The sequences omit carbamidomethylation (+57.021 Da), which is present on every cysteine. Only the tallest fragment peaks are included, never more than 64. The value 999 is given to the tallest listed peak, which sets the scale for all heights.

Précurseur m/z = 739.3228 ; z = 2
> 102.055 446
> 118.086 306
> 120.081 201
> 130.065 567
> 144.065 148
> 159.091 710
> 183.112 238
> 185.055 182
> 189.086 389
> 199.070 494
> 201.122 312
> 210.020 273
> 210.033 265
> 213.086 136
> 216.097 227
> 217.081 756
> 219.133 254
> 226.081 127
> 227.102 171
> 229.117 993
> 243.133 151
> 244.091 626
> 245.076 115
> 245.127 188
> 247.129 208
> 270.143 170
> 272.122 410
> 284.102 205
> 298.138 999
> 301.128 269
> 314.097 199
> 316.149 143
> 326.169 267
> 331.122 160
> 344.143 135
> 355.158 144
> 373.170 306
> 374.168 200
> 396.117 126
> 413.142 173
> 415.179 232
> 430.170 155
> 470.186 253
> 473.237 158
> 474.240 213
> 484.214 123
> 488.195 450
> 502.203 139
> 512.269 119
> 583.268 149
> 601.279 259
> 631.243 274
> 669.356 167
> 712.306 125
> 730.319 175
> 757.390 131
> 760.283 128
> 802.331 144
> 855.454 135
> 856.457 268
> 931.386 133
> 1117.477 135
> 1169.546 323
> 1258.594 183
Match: DTVGDIESNWNEV, almost certain
Molecular formula: C62H92N16O26 | Calculated mass: 1476.6369 Da | Intensity explained: 63% | Source protein: RNA helicase (LOC116293930, A0A6P8HNP3) | Position in protein: 24-36 | Order not shown by the fragments: D1-T2, S8-N9
Peak identities:
mz,ion
102.06,imm. E
118.09,y1
159.09,imm. W
183.11,int(TV-H2O)
189.09,a2
199.07,b2-H2O
201.12,int(TV)
216.10,int(NE-CO)
217.08,b2
226.08,int(NE-H2O)
229.12,y2-H2O
243.13,int(IE)
244.09,int(NE)
247.13,y2
272.12,int(VGD)
298.14,b3-H2O
301.13,int(NW)
316.15,b3
331.12,int(ESN)
344.14,y3-NH3
355.16,b4-H2O
373.17,b4
415.18,int(GDIE)
430.17,int(WNE)
470.19,b5-H2O
488.20,b5
502.20,int(SNWN)
583.27,b6-H2O
601.28,b6
712.31,b7-H2O
730.32,b7
931.39,b9
1117.48,b10

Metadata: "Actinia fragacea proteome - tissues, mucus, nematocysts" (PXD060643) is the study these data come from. Sample source (organism): Actinia fragacea. Experimental condition: extract: SDT buffer protein extract, trypsin digest. The peptides result from digestion with trypsin. Instrument: Q Exactive HF (fragmentation by HCD).